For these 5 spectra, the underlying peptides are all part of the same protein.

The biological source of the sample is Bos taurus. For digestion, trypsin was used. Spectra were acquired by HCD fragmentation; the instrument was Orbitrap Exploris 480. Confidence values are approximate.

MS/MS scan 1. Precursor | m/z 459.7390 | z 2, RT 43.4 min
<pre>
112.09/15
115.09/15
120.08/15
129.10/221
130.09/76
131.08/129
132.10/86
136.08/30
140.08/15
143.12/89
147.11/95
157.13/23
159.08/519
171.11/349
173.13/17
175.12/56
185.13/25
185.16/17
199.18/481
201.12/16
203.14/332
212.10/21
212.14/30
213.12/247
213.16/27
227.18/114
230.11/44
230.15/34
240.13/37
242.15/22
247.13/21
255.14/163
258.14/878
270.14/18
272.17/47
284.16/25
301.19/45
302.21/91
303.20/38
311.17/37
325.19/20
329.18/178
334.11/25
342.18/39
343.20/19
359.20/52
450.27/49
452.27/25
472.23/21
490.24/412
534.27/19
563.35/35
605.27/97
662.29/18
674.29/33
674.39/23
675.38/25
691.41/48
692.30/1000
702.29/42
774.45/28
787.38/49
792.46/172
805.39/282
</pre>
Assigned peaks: y1 +R at 175.12 | y2 +P at 272.17 | y3 +S at 359.20 | y4 +M at 490.24 | y5 +D at 605.27 | y6 +S at 692.30 | y7 +L at 805.39 | b2 +IL at 227.18 | y2-NH3 at 255.14 | y3-NH3 at 342.18 | y4-H2O at 472.23 | y6-H2O at 674.29 | y7-H2O at 787.38 | a2 at 199.18 | internal SDM at 334.11 | R-NH3 immonium at 112.09
Top candidate: ILSDMSPR, 99%

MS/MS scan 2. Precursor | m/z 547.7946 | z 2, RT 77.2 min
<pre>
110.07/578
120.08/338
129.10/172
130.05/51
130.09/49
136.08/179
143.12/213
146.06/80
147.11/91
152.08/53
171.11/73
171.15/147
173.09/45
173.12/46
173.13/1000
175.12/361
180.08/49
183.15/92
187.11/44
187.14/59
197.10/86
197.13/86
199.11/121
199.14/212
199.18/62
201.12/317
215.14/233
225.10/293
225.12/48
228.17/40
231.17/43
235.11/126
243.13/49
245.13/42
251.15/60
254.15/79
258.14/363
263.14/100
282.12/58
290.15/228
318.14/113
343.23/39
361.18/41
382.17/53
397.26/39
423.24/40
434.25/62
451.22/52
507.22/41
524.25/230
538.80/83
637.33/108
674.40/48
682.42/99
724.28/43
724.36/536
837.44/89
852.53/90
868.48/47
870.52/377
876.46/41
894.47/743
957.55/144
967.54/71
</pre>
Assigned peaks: y1 +R at 175.12 | y2 +D at 290.15 | y3 +A at 361.18 | y4 +Y at 524.25 | y5 +L at 637.33 | y6 +S at 724.36 | y7 +L at 837.44 | y8 +G at 894.47 | b2 +SL at 201.12 | b3 +G at 258.14 | y4-NH3 at 507.22 | y8-H2O at 876.46 | a2 at 173.13 | internal LG-CO at 143.12 | internal LG at 171.11 | internal YA at 235.11 | Y immonium at 136.08
Top candidate: SLGLSLYADR, 99%

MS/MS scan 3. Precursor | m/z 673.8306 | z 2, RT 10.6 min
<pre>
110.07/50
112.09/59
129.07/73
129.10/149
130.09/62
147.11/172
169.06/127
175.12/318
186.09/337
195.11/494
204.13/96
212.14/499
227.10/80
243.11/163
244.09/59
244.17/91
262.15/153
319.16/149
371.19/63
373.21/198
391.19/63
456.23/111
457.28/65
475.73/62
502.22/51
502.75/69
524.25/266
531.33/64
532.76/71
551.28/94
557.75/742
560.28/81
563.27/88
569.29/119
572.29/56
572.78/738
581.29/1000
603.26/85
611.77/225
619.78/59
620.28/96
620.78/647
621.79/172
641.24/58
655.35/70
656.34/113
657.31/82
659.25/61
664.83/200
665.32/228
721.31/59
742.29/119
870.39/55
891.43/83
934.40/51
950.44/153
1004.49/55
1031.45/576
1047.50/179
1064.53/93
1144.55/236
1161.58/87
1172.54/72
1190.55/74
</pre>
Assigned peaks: y1 +R at 175.12 | y2 +S at 262.15 | y4 +GH at 456.23 | y6^2 +RE at 371.19 | y9 +PPE at 1064.53 | y9^2 at 532.76 | y10 +P at 1161.58 | y10^2 at 581.29 | b2 +GQ at 186.09 | b8 at 891.43 | b11 +GHS at 1172.54 | y8-NH3 at 950.44 | y8-NH3^2 at 475.73 | y9-NH3 at 1047.50 | y9-NH3^2 at 524.25 | y10-NH3 at 1144.55 | y10-H2O^2 at 572.29 | y10-NH3^2 at 572.78 | b2-NH3 at 169.06 | p-H2O^2 at 664.83 | p-NH3^2 at 665.32 | internal PP at 195.11 | internal PE at 227.10 | H immonium at 110.07 | R-NH3 immonium at 112.09
Top candidate: GQPPPEREGHSR, 99%

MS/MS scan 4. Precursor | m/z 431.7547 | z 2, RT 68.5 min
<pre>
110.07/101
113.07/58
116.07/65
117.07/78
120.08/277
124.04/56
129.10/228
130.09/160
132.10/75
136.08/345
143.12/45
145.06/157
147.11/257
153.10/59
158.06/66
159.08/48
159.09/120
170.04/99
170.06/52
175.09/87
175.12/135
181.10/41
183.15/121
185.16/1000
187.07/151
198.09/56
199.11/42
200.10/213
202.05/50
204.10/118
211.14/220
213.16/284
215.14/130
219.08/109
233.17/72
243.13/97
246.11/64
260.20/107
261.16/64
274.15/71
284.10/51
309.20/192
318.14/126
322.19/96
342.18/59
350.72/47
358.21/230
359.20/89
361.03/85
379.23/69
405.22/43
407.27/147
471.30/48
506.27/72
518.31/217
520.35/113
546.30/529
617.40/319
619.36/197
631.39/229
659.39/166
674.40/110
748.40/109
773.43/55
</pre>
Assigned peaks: y1 +K at 147.11 | y2 +L at 260.20 | y3 +F at 407.27 | y4 +L at 520.35 | y5 +P at 617.40 | y5^2 at 309.20 | b2 +SG at 145.06 | b3 +T at 246.11 | y1-H2O at 129.10 | y1-NH3 at 130.09 | y6-H2O^2 at 350.72 | y7-H2O^2 at 379.23 | a2 at 117.07 | internal PLF at 358.21 | internal PLFL at 471.30 | F immonium at 120.08
Top candidate: SGTPLFLK, 99%

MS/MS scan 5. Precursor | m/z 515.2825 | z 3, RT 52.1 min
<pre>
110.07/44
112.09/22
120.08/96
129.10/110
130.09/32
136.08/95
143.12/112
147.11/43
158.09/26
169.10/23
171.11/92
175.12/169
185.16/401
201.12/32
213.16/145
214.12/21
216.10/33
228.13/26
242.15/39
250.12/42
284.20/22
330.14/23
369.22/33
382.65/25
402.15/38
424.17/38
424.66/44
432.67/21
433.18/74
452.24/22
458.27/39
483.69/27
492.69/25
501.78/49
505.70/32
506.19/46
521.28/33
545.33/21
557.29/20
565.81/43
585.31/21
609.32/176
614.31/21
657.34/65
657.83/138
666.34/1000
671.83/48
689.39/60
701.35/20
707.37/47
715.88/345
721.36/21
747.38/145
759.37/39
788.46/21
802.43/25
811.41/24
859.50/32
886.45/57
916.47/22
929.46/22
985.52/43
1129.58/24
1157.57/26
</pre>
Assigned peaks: y1 +R at 175.12 | y4 +QFA at 521.28 | y6 +PE at 747.38 | y7^2 +R at 452.24 | y8^2 +V at 501.78 | y9^2 +Q at 565.81 | y10^2 +S at 609.32 | y11^2 +N at 666.34 | y12^2 +V at 715.88 | b2 +LV at 213.16 | y1-NH3 at 158.09 | y7-NH3 at 886.45 | y8-NH3 at 985.52 | y9-NH3^2 at 557.29 | y11-H2O^2 at 657.34 | y11-NH3^2 at 657.83 | y12-NH3^2 at 707.37 | a2 at 185.16 | internal VN at 214.12 | internal SQ at 216.10 | internal QV at 228.13 | internal NSQ at 330.14 | R-NH3 immonium at 112.09 | F immonium at 120.08
Top candidate: LVNSQVRPEQFAR, 99%

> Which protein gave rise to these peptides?
Retinal-specific phospholipid-transporting ATPase ABCA4 (ABCA4, F1MWM0).